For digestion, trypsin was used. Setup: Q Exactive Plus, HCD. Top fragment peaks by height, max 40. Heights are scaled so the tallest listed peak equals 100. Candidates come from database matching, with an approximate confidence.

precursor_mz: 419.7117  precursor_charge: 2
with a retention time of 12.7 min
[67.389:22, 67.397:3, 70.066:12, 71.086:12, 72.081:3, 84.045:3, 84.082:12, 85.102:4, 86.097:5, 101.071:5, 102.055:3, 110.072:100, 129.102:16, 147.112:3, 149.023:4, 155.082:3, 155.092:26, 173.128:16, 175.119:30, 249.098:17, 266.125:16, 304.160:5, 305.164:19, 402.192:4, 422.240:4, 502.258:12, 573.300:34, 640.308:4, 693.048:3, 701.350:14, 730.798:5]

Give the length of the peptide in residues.
7 residues in total.

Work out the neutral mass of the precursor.
837.409 Da, where the mass equals 2 times (m/z − 1.00728).

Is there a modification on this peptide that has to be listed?
Negative.

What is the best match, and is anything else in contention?
HQAPTER (confident)

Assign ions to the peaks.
{"70.066": "imm. P", "84.045": "imm. E-H2O", "101.071": "imm. Q", "102.055": "imm. E", "110.072": "imm. H", "175.119": "y1", "249.098": "b2-NH3", "266.125": "b2", "304.160": "y2", "502.258": "y4", "573.300": "y5", "701.350": "y6"}

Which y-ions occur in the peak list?
y1, y2, y4, y5 and y6.

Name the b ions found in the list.
b2.

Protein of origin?
Histone acetyltransferase KAT7 (KAT7, O95251), residues 250 to 256.